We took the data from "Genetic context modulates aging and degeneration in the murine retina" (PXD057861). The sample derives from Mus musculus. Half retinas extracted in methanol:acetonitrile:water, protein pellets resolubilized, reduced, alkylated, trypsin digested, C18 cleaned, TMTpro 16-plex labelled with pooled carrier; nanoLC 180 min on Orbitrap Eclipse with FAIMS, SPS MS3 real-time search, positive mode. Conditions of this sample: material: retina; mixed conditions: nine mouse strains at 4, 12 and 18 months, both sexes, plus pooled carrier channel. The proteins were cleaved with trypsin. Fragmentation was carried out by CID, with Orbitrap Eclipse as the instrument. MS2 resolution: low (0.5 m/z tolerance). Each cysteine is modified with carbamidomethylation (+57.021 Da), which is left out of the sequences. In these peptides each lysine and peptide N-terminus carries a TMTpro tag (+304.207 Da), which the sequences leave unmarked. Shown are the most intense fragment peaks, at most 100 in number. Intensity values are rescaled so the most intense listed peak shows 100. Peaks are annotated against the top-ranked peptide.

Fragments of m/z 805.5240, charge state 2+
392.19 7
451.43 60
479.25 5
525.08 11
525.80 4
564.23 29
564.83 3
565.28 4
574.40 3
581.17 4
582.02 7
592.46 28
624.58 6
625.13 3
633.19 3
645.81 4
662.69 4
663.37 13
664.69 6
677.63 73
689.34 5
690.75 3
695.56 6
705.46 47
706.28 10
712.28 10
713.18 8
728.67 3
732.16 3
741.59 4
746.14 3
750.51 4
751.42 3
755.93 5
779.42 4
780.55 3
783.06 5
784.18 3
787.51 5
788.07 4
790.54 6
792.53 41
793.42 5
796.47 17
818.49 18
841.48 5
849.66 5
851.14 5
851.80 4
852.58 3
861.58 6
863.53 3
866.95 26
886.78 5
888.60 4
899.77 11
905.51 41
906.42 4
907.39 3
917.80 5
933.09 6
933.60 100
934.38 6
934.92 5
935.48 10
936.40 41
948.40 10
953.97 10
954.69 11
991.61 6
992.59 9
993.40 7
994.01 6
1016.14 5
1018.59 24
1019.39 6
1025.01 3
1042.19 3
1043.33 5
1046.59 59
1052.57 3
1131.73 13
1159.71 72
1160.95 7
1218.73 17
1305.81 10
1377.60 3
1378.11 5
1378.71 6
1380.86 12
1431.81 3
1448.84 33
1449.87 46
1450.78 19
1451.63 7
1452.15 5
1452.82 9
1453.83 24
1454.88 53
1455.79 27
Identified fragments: {"451.43": "y1", "677.63": "y3", "792.53": "y4", "905.51": "y5", "1018.59": "y6", "1131.73": "y7", "1218.73": "y8", "392.19": "b1", "479.25": "b2", "592.46": "b3", "705.46": "b4", "818.49": "b5", "933.60": "b6", "1046.59": "b7", "1159.71": "b8", "888.60": "y5-NH3", "574.40": "b3-H2O", "564.23": "y2 or a3", "796.47": "p-H2O^2+", "706.28": "b4 M+1", "793.42": "y4 M+1", "906.42": "y5 M+1"}
Peptide: SSLLLDLIK - 0.99
Modifications: only the fixed ones
Calculated monoisotopic mass: 1609.0311 Da
Precursor error: +1.4 ppm
Cleavages seen: 8 of 8
Residues whose order the peaks leave open: none